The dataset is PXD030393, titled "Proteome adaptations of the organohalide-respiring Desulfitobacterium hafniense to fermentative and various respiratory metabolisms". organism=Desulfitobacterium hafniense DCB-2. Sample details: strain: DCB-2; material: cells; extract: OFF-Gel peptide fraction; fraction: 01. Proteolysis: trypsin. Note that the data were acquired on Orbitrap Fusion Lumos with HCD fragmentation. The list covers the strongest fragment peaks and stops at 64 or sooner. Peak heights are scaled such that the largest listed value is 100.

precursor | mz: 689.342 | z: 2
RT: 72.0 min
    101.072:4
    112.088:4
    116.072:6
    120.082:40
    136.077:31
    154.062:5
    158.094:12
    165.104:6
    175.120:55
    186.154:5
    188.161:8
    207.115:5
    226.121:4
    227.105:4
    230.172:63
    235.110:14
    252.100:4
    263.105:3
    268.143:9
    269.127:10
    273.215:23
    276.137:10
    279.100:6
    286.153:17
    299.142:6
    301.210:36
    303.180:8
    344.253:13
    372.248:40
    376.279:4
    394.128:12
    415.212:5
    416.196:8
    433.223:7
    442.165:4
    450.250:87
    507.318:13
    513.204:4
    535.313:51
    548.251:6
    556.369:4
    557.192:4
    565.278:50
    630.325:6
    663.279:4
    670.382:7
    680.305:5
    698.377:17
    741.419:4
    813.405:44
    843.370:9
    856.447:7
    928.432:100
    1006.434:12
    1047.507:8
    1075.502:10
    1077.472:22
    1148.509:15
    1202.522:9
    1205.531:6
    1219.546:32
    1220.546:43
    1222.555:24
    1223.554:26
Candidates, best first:
1) [TMT6plex]-AAYYDDFQR [0.99]
Modified residues: a TMT 6/10/11-plex tag on the N-terminus; Molecular formula: C60[13C]4H89N14[15N]O19; Calculated monoisotopic mass: 1376.6564 Da; Matched intensity: 77%; Observed mass: 1376.669 Da; Stretches of unproven order: none
Ions assigned:
| m/z | ion |
|---|---|
| 175.120 | y(1) +R |
| 303.180 | y(2) +Q |
| 450.250 | y(3) +F |
| 565.278 | y(4) +D |
| 680.305 | y(5) +D |
| 843.370 | y(6) +Y |
| 1006.434 | y(7) +Y |
| 1077.472 | y(8) +A |
| 301.210 | b(1) +[TMT6plex]-A |
| 372.248 | b(2) +A |
| 535.313 | b(3) +Y |
| 698.377 | b(4) +Y |
| 813.405 | b(5) +D |
| 928.432 | b(6) +D |
| 1075.502 | b(7) +F |
| 158.094 | y(1)-NH3 |
| 286.153 | y(2)-NH3 |
| 433.223 | y(3)-NH3 |
| 548.251 | y(4)-NH3 |
| 663.279 | y(5)-NH3 |
| 273.215 | a(1) |
| 344.253 | a(2) |
| 507.318 | a(3) |
| 670.382 | a(4) |
| 1047.507 | a(7) |
| 207.115 | internal AY-CO |
| 235.110 | internal AY |
| 263.105 | internal DF |
| 276.137 | internal FQ |
| 279.100 | internal YD |
| 394.128 | internal YDD |
| 442.165 | internal YYD |
| 513.204 | internal AYYD |
| 557.192 | internal YYDD |
| 101.072 | immonium Q |
| 112.088 | immonium R-NH3 |
| 120.082 | immonium F |
| 136.077 | immonium Y |
| 230.172 | intact tag |